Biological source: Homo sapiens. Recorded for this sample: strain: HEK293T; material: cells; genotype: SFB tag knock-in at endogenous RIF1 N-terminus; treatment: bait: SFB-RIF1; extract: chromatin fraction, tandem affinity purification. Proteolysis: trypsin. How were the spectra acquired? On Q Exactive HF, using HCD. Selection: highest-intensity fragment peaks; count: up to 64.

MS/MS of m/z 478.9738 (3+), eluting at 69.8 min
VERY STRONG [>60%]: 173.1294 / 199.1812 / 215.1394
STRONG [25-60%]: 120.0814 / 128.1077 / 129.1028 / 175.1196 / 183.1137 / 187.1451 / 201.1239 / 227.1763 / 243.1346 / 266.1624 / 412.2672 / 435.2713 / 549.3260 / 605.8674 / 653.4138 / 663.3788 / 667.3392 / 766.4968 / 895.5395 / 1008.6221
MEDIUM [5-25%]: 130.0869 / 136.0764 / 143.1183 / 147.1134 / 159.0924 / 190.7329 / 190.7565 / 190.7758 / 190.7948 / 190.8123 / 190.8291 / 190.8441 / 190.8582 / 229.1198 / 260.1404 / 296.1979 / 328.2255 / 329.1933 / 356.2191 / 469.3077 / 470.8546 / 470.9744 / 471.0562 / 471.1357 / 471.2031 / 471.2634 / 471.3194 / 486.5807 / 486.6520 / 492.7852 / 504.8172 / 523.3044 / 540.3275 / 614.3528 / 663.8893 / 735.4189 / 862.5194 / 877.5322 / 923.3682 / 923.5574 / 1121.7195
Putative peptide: VTLILELLQHKK
Reliability: 99%
Competing matches: -
Mods: none; Elemental formula: C67H119N17O17; Backbone bonds with an ion: 9 of 11; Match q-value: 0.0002; Protein's organism: Homo sapiens; Neutral mass: 1433.900 Da; Residues whose order the peaks leave open: V1-T2, H10-K11
Marked peaks: y1 = 147.1134 | y3 = 412.2672 | y4 = 540.3275 | y5 = 653.4138 | y6 = 766.4968 | y7 = 895.5395 | y8 = 1008.6221 | y8++ = 504.8172 | y9 = 1121.7195 | b2 = 201.1239 | y1-H2O = 129.1028 | y1-NH3 = 130.0869 | y4-NH3 = 523.3044 | y7-H2O = 877.5322 | b2-H2O = 183.1137 | b3-H2O = 296.1979 | a2 = 173.1294 | TLI internal = 328.2255 | ILE internal = 356.2191 | LILE internal = 469.3077